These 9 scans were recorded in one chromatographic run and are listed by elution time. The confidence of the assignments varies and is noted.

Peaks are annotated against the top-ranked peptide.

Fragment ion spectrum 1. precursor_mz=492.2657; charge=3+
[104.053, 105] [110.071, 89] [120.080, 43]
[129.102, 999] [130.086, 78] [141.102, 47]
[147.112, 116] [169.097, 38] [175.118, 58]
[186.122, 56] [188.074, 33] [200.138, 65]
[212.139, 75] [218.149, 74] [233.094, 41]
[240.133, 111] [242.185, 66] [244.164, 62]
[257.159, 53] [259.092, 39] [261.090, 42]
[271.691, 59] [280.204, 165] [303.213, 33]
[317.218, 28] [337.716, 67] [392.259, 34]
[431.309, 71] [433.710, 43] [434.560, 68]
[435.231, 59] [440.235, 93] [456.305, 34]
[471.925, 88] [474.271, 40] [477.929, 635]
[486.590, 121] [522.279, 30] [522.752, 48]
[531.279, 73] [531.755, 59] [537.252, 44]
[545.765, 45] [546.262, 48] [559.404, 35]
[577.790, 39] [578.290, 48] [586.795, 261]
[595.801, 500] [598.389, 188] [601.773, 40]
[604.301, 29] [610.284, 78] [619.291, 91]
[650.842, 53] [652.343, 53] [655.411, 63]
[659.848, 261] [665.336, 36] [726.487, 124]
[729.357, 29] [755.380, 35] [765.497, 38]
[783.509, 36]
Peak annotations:
  129.102 a1
  595.801 y9 2+
  659.848 y10 2+
  586.795 b9 2+
  280.204 y4 2+
  486.590 p-NH3 3+
  147.112 y1
  440.235 y10 3+
  130.086 y1-NH3
  531.279 y8 2+
  431.309 y3
  337.716 y5 2+
  271.691 y4-NH3 2+
  650.842 y10-H2O 2+
  522.752 b8 2+
  578.290 b9-H2O 2+ isotope
  577.790 b9-H2O 2+
  259.092 int(EE)
  559.404 y4
  303.213 y2
  522.279 y8-H2O 2+
Assignment: (+43.01)-LKEEEEDKKRK, 0.99

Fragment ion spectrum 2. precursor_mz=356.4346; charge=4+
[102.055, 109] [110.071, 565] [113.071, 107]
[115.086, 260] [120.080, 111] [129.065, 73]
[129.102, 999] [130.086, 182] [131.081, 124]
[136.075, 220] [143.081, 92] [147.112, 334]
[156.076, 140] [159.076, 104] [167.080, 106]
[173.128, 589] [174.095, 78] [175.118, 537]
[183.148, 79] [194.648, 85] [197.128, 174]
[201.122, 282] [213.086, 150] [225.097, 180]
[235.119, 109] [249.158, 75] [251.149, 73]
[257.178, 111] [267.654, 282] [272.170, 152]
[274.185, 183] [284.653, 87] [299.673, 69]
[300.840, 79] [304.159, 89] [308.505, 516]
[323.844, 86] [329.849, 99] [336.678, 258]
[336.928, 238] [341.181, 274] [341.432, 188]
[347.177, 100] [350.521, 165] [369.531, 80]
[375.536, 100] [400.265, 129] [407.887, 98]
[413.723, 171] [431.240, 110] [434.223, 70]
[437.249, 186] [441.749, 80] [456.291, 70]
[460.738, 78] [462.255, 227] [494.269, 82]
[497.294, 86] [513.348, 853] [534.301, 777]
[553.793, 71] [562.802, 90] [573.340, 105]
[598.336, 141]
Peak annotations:
  534.301 y4
  110.071 imm. H
  175.118 y1
  267.654 y4 2+
  136.075 imm. Y
  437.249 y3
  274.185 y2
  375.536 y9 3+
  329.849 y8 3+
  407.887 y10 3+
  562.802 y9 2+
  494.269 y8 2+
  441.749 y7-H2O 2+
  300.840 y7 3+
  553.793 y9-H2O 2+
Assignment: (+43.01)-GTPHSHTKPYVR, 0.99

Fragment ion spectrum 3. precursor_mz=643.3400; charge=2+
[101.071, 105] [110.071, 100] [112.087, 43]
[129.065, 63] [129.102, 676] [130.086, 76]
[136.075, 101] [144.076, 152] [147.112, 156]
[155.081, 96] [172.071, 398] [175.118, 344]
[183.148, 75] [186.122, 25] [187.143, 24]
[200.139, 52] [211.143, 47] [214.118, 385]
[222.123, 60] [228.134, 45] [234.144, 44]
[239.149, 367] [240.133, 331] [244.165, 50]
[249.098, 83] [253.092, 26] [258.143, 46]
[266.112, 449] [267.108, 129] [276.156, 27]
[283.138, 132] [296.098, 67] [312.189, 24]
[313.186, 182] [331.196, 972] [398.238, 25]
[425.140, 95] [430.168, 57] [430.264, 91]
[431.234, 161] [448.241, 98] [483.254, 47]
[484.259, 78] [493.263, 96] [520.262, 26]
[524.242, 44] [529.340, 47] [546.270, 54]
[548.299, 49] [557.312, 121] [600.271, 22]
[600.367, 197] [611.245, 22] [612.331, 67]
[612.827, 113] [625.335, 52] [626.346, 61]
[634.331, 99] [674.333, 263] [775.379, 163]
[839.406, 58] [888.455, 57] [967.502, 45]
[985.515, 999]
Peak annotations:
  985.515 y9
  129.102 y1-H2O
  172.071 b1
  674.333 y6
  775.379 y7
  147.112 y1
  144.076 a1
  283.138 b2-NH3
  557.312 y10 2+
  101.071 imm. Q
  634.331 p-NH3 2+
  448.241 y4
  493.263 y9 2+
  484.259 y9-H2O 2+
  130.086 y1-NH3
  888.455 y8
  548.299 y10-H2O 2+
  258.143 y2-H2O
  967.502 y9-H2O
  276.156 y2
  312.189 int(PIT)
Assignment: (+43.01)-QKPITPETAEK selected as M+1, 0.90

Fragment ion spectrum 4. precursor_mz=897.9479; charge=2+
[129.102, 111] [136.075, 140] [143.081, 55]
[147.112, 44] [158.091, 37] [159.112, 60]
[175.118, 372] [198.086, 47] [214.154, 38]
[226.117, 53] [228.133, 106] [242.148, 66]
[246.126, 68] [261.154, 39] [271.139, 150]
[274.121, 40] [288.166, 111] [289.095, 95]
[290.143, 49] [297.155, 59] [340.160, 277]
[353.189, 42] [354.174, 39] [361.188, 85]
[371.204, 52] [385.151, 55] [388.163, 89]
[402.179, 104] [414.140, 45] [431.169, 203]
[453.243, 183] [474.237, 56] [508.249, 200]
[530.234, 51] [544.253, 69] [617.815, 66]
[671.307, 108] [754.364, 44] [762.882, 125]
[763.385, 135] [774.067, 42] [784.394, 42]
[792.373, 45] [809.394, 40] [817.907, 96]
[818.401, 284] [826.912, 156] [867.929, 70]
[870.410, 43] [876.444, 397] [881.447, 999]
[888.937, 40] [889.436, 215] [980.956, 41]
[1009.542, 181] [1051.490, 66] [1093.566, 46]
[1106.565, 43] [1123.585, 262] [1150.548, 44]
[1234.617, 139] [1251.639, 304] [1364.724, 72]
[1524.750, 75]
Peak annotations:
  881.447 y7
  175.118 y1
  1251.639 y10
  818.401 y13-NH3 2+
  1123.585 y9
  889.436 p-NH3 2+
  431.169 b3
  508.249 y4
  1009.542 y8
  826.912 y13 2+
  271.139 b2
  136.075 imm. Y
  1234.617 y10-NH3
  763.385 y12 2+ isotope
  762.882 y12 2+
  671.307 y5
  402.179 int(QC(+57.02)I)
  817.907 y13-H2O 2+
  289.095 int(QC(+57.02))
  1524.750 y12
  1364.724 y11
  544.253 b4
  246.126 int(C(+57.02)I-CO)
  242.148 int(IQ)
  617.815 y10-NH3 2+
  143.081 b1
  371.204 int(QNK)
  530.234 int(QC(+57.02)IQ)
  290.143 y2
  414.140 b3-NH3
  754.364 y12-NH3 2+
  1106.565 b9-H2O
  784.394 y6
  274.121 int(C(+57.02)I)
  888.937 p-H2O 2+
  214.154 int(IQ-CO)
  158.091 y1-NH3
Assignment: (+43.01)-VQC(+57.02)IQNKPLYFADR, 0.99

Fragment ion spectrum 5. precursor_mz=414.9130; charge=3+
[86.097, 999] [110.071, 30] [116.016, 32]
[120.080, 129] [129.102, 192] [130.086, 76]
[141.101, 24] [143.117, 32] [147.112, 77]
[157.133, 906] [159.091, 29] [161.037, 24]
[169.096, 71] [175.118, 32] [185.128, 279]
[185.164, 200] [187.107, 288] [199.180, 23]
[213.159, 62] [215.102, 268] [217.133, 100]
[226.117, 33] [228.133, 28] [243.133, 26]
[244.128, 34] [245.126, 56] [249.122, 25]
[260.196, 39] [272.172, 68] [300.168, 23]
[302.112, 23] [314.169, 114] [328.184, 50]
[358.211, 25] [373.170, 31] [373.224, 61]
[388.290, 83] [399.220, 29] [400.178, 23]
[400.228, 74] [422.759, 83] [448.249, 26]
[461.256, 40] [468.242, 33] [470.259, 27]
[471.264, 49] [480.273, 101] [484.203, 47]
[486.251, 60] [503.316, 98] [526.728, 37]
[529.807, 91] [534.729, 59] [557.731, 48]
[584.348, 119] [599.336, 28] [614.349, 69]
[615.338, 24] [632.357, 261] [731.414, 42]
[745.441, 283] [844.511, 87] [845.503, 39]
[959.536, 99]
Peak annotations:
  86.097 imm. L/I
  157.133 a2
  187.107 int(VD-CO)
  745.441 y6
  185.128 b2
  215.102 int(VD)
  632.357 y5
  185.164 int(LV-CO)
  129.102 y1-H2O
  314.169 int(VDV)
  480.273 y8 2+
  959.536 y8
  503.316 y4
  529.807 y9 2+
  844.511 y7
  388.290 y3
  422.759 y7 2+
  147.112 y1
  130.086 y1-NH3
  614.349 y5-H2O
  213.159 int(LV)
  373.224 y6 2+
  486.251 int(LEDK)
  328.184 int(LVD)
  471.264 y8-H2O 2+
  260.196 y2
  244.128 int(DK)
  373.170 int(EDK)
  399.220 b4
  243.133 int(LE)
Assignment: ALVDVLEDKLK, 0.50; else ALVDVIEDKLK, 0.50
The sequence fits with Ile and with Leu.

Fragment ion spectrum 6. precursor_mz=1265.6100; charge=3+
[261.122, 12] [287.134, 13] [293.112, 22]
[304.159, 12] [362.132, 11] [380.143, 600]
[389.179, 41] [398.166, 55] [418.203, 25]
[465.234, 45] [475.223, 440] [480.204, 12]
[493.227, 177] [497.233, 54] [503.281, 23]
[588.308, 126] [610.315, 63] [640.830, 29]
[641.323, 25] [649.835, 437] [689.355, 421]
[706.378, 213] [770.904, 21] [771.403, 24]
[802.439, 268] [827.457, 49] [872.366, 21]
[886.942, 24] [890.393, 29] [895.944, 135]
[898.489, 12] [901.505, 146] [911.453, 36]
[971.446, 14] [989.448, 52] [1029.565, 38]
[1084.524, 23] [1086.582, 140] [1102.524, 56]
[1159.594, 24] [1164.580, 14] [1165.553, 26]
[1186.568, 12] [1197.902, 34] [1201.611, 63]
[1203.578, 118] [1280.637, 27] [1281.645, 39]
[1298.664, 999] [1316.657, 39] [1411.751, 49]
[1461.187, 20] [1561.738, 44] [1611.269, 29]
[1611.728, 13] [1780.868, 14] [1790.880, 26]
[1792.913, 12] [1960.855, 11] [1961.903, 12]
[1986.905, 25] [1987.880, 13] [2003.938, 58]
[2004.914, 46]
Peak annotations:
  1298.664 y12
  380.143 int(SYE)
  475.223 y4
  649.835 y12 2+
  689.355 y6
  802.439 y7
  706.378 y13 2+
  493.227 int(SYEL)
  901.505 y8
  1086.582 y10
  895.944 y16 2+
  588.308 y5
  610.315 int(PDGQVI)
  1201.611 y11
  398.166 int(PDGQ)
  497.233 int(PDGQV)
  1411.751 y13
  1281.645 y12-NH3
  1029.565 y9
  640.830 y12-H2O 2+
  1790.880 y16
  1165.553 y21-NH3 2+
  418.203 y3
  641.323 y12-NH3 2+
  886.942 y16-H2O 2+
  771.403 y14 2+ isotope
  293.112 int(YE)
  770.904 y14 2+
  287.134 y2-NH3
  304.159 y2
  362.132 int(SYE-H2O)
Assignment: LDFEQEMVRAAASSSPERSYELPDGQVITIGNER, 0.90

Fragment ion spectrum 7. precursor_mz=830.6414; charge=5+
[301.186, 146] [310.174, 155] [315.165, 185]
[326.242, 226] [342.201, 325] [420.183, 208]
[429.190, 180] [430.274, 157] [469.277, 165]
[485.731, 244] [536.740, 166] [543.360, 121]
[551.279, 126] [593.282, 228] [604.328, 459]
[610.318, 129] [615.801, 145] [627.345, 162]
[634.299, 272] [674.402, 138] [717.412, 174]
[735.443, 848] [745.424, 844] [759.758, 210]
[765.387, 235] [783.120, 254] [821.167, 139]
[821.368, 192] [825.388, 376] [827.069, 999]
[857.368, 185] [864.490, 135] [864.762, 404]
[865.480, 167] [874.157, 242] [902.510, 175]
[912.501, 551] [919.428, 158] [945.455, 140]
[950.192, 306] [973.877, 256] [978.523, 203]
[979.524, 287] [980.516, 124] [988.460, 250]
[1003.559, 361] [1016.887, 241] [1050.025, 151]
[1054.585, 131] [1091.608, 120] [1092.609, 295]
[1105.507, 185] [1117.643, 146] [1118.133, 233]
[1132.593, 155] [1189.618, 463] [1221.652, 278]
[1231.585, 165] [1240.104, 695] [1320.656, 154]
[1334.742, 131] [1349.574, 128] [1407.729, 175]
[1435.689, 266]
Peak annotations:
  735.443 y12 2+
  745.424 y19 3+
  912.501 y23 3+
  950.192 y24 3+
  973.877 y25 3+
  783.120 y20 3+
  988.460 b10
  485.731 b10-H2O 2+
  874.157 y22 3+
  1016.887 y26 3+
  857.368 b9-H2O
  429.190 b9-H2O 2+
  310.174 y2
  1117.643 y19 2+
  615.801 b12 2+
  1054.585 y27 3+
  551.279 b11 2+
Assignment: (+43.01)-KDGNASGTTLLEALDC(+57.02)ILPPTRPTDKPLRLPLQDVYK, 0.90

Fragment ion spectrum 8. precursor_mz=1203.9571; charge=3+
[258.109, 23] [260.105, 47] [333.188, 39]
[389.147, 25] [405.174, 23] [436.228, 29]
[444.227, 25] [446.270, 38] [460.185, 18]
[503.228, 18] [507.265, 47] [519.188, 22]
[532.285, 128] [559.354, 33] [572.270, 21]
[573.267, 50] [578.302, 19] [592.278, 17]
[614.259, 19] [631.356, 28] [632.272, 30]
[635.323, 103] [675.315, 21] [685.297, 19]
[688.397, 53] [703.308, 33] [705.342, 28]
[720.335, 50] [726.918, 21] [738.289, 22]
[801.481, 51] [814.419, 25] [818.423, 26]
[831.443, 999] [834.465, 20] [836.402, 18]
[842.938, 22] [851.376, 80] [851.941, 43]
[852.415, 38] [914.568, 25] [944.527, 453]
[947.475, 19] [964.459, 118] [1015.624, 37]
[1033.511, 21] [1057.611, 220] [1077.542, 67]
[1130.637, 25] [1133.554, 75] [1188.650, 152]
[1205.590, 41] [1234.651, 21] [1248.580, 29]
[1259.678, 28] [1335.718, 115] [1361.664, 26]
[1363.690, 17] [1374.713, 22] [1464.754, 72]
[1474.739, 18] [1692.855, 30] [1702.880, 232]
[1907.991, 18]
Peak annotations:
  831.443 y8
  944.527 y9
  1057.611 y10
  1188.650 y11
  1335.718 y12
  635.323 y6
  1464.754 y13
  507.265 y4
  260.105 int(MQ)
  436.228 y3
  444.227 int(LAMQ)
  814.419 y8-NH3
  389.147 int(MQE)
  405.174 int(QEF)
  258.109 int(QE)
  578.302 y5
  460.185 int(AMQE)
  1907.991 y17
Assignment: (+42.01)-PVPAFNVINGGSHAGNKLAMQEFMILPVGAANFR, 0.90

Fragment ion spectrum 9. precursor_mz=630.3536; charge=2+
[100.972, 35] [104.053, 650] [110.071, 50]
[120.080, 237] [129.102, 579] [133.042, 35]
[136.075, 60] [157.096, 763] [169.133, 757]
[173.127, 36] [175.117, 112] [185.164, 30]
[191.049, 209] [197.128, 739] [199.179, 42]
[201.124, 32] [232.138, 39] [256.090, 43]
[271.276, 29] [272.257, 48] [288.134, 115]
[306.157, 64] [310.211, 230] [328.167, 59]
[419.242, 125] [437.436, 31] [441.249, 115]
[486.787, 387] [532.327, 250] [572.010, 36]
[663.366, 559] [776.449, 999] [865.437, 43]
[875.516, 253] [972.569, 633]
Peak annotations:
  776.449 y6
  157.096 b1
  169.133 int(PV-CO)
  197.128 int(PV)
  104.053 imm. M
  972.569 y8
  129.102 a1
  663.366 y5
  486.787 y8 2+
  875.516 y7
  532.327 y4
  310.211 int(PVI)
  419.242 y3
  288.134 b2
  441.249 int(MPVI)
  175.117 y1
  306.157 y2
  328.167 int(MPV)
Assignment: (+43.01)-LMPVIMIIMR, 0.99

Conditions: This one is from Homo sapiens. Sample conditions: material: glioblastoma cell line cells. Ion dissociation was performed by HCD.